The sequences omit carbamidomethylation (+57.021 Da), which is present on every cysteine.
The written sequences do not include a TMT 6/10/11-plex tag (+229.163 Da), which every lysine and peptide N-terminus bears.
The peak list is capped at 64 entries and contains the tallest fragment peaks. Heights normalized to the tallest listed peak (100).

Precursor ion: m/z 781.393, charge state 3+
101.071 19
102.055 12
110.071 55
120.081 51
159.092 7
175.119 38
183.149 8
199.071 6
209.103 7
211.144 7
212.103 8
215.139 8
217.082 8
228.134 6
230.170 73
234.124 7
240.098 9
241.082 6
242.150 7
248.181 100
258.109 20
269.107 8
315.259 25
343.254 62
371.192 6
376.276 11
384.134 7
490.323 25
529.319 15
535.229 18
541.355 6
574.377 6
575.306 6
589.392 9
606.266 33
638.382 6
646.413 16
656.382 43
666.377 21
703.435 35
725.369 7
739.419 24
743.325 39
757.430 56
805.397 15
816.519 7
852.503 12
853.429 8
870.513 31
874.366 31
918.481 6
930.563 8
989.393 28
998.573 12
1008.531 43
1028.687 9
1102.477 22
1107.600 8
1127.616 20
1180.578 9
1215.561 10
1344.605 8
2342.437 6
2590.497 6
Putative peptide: LPTDTLQELLDMHAACER (high)
Modifications: only the fixed ones | Monoisotopic mass: 2341.1609 Da | Bonds covered: 14 of 17 | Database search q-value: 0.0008 | Organism: Homo sapiens | Order not fixed by the main ion series: P2-T3, A15-E17
Assignments:
* 101.071 = immonium Q
* 102.055 = immonium E
* 110.071 = immonium H
* 175.119 = y1+
* 199.071 = internal TD-H2O
* 209.103 = internal HA
* 215.139 = internal TL
* 217.082 = internal TD
* 230.170 = whole tag
* 240.098 = internal QE-H2O
* 242.150 = internal LQ
* 258.109 = internal QE
* 269.107 = internal MH
* 315.259 = a1+
* 343.254 = b1+
* 371.192 = internal LQE
* 384.134 = internal DMH
* 535.229 = y4+
* 541.355 = b3+
* 606.266 = y5+
* 656.382 = b4+
* 739.419 = b5-H2O+
* 743.325 = y6+
* 757.430 = b5+
* 852.503 = b6-H2O+
* 870.513 = b6+
* 874.366 = y7+
* 989.393 = y8+
* 998.573 = b7+
* 1102.477 = y9+
* 1127.616 = b8+
* 1215.561 = y10+
* 1344.605 = y11+

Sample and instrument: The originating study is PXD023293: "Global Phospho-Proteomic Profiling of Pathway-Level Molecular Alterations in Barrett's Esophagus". Species of origin: Homo sapiens. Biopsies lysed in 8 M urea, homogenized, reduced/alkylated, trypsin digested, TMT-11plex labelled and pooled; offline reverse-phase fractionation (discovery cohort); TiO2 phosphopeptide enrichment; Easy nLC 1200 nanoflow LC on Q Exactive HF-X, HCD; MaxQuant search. Recorded for this sample: material: esophageal biopsy; multiplexed: Barrett's esophagus, paired adjacent normal and non-Barrett's control biopsies. The peptides result from digestion with trypsin. What were the spectra measured on? Q Exactive HF-X. Charge deconvolution was applied to those fragments whose charge was readable.